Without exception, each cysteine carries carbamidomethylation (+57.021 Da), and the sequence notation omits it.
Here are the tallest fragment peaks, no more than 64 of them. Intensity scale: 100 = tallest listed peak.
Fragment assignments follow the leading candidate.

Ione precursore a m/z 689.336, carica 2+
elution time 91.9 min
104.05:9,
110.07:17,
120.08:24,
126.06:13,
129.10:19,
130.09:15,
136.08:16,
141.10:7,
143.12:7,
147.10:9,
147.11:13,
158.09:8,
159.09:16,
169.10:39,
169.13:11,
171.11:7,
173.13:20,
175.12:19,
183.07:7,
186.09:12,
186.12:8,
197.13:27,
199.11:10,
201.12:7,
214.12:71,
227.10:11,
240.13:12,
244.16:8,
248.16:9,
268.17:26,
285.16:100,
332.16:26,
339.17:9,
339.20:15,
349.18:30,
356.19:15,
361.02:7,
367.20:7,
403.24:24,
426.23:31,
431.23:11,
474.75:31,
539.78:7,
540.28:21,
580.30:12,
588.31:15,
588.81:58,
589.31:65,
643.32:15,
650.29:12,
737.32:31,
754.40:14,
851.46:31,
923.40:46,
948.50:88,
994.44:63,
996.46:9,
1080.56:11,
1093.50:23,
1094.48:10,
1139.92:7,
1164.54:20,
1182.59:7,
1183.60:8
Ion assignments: [(175.12, "y1 +R"), (349.18, "y3 +SS"), (650.29, "y5 +WD"), (737.32, "y6 +S"), (923.40, "y7 +W"), (994.44, "y8 +A"), (1093.50, "y9 +V"), (1164.54, "y10 +A"), (214.12, "b2 +VN"), (285.16, "b3 +A"), (158.09, "y1-NH3"), (332.16, "y3-NH3"), (367.20, "b4-NH3"), (186.12, "a2"), (356.19, "int NAVA"), (159.09, "immonium W")]
Leading candidate: VNAVAWSWDSSR
Confidence: secure
Matched intensity: 37%
Bond coverage: 8 of 11
Organism: Chlamydomonas reinhardtii

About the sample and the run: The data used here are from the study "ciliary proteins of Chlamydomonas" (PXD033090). Biological source: Chlamydomonas reinhardtii. Sample conditions: strain: 21gr (CC-1690, mt+); genotype: wild type; material: cilia. enzyme=trypsin. Instrument and fragmentation method: Q Exactive HF, HCD.